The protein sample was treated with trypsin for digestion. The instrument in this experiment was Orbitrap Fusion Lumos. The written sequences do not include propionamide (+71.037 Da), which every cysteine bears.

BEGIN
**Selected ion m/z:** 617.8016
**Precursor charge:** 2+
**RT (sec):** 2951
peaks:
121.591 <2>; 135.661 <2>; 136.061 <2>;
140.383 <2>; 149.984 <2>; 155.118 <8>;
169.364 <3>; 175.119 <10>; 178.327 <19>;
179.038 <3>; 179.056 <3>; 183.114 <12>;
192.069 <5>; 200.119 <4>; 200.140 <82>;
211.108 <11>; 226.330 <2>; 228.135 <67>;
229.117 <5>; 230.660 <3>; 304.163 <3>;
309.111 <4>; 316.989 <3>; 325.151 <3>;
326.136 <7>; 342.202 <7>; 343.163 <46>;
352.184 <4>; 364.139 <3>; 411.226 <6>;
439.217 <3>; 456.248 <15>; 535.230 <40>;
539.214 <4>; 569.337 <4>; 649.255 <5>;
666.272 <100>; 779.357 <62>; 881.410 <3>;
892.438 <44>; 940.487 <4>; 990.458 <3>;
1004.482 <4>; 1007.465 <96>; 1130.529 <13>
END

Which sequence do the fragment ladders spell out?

Neutral mass 1233.589 Da (precursor m/z 617.8016, 2+).

y ladder (C-terminus first), start = water + proton (19.018):
y1 175.119: +156.101 = R
y2 304.163: +129.044 = E
y4 535.230: +231.067 = perhaps C(+71.04) + G (order unknown)
y5 666.272: +131.042 = M
y6 779.357: +113.085 = L/I
y7 892.438: +113.081 = L/I
y8 1007.465: +115.027 = D
Last y -> MH+ (whole peptide): 227.13 = perhaps A + R, or L/I + N, or Q + V (order unknown)

Here is the b series, read from the N-terminus and starting from a proton (1.007):
b2 228.135: +227.128 = perhaps A + R, or L/I + N, or Q + V (order unknown)
b3 343.163: +115.028 = D
b4 456.248: +113.085 = L/I
b5 569.337: +113.089 = L/I

That gives {227.128}DLLM{231.067}ER; these steps do not settle the rest. L stands for leucine or isoleucine, which have the same mass.

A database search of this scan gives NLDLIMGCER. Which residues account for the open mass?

NL accounts for the 227.128 gap (calc. 227.127).
GC[Propionamide] accounts for the 231.067 gap (calc. 231.068).
Calculated mass 1233.585 Da; observed 1233.589 Da.

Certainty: 0.99
Fragment ions: 175.119 -> y1; 200.140 -> a2; 211.108 -> b2-NH3; 228.135 -> b2; 229.117 -> internal-LD; 304.163 -> y2; 325.151 -> b3-H2O; 326.136 -> b3-NH3; 342.202 -> internal-LDL; 343.163 -> b3; 439.217 -> b4-NH3; 456.248 -> b4; 535.230 -> y4; 569.337 -> b5; 666.272 -> y5; 779.357 -> y6; 892.438 -> y7; 1007.465 -> y8